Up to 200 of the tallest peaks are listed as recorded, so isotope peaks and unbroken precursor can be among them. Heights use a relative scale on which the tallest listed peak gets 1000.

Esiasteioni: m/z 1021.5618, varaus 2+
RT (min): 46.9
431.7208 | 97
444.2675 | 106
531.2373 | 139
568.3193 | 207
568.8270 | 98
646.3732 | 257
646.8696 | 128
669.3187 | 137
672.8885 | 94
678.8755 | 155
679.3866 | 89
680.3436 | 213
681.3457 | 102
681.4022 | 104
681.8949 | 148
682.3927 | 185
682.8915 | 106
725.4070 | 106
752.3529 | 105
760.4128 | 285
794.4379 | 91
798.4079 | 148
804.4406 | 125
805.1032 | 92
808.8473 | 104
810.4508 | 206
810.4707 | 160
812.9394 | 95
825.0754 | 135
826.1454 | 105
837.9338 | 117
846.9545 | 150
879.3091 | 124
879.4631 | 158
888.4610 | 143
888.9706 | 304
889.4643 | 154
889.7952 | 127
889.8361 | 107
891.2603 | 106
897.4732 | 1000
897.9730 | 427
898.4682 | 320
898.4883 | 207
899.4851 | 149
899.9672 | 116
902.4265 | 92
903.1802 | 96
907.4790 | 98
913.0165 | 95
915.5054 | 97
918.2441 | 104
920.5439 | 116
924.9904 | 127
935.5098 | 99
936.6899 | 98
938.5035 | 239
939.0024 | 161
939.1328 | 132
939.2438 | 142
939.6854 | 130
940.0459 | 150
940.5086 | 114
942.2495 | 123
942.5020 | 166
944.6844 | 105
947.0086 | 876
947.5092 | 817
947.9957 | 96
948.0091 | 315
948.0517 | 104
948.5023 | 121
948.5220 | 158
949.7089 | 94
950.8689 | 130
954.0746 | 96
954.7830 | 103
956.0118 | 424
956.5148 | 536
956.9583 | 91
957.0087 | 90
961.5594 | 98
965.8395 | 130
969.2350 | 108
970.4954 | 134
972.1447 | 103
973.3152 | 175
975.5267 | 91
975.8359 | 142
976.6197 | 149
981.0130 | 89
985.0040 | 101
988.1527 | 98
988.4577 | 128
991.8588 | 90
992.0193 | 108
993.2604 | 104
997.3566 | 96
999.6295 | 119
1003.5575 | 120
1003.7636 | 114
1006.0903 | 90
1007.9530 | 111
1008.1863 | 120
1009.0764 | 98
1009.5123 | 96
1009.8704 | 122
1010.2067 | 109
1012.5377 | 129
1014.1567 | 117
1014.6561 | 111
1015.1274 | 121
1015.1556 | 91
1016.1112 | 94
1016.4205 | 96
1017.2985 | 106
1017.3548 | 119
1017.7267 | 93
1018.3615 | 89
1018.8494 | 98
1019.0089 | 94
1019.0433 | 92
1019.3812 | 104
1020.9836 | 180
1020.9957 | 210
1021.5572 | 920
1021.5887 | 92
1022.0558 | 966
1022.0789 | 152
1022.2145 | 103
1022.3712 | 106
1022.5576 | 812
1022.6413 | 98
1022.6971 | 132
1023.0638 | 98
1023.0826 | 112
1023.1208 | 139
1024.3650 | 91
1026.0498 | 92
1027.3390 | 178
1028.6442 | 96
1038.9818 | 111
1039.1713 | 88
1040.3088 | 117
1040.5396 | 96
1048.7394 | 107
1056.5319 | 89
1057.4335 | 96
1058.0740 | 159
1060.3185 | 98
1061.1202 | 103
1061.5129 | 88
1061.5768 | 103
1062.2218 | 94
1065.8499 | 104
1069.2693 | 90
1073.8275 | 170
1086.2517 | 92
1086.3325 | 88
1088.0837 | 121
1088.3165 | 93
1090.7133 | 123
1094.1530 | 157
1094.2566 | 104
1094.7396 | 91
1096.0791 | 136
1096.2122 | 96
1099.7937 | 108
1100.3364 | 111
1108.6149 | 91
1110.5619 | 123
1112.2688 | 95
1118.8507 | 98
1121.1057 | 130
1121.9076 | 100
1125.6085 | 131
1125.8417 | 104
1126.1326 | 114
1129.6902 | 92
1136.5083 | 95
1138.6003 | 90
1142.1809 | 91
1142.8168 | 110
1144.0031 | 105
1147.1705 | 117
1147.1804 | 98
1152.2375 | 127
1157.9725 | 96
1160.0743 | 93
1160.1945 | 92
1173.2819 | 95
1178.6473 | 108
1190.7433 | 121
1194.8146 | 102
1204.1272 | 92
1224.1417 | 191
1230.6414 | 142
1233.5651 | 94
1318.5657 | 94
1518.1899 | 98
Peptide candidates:
#1 RSPNLLESPLALASSSSTVL [0.90]
Modifications: none
Share of listed intensity explained: 30%
Backbone bonds with an ion: 10 of 19
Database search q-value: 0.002
Protein: Transmembrane protein 116 (Tmem116, A0A0G2JGD3)
Location: 382-401
Protein's organism: Mus musculus
Residues the ladder does not order: R1-L5, P9-L10, S15-V19
Matched peaks:
| m/z | ion |
|---|---|
| 568.3193 | b5 |
| 646.3732 | b12^2 |
| 646.8696 | b12^2 13C |
| 672.8885 | b13-H2O^2 |
| 680.3436 | y7 |
| 681.3457 | y7 13C |
| 681.4022 | b6 |
| 681.8949 | b13^2 |
| 682.3927 | b13^2 13C |
| 682.8915 | b13^2 13C2 |
| 725.4070 | b14^2 |
| 760.4128 | b15-NH3^2 |
| 810.4508 | b7 |
| 846.9545 | b17-H2O^2 |
| 879.4631 | b8-H2O |
| 897.4732 | b8 |
| 935.5098 | y10 |
| 947.0086 | b19-H2O^2 |
| 947.5092 | b19-H2O^2 13C |
| 948.0091 | b19-H2O^2 13C2 |
| 948.5023 | b19-H2O^2 13C3 |
| 956.0118 | b19^2 |
| 956.5148 | b19^2 13C |
| 957.0087 | b19^2 13C2 |
| 1012.5377 | p-H2O^2 |
| 1021.5572 | p^2 |
| 1022.0558 | p^2 13C |
| 1178.6473 | b11 |

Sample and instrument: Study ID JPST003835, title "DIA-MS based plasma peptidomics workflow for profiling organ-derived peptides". Taxonomy: Mus musculus. The sample: material: kidney; extract: endogenous peptide extract. The workflow contained no protease digestion step. Acquisition instrument: timsTOF HT.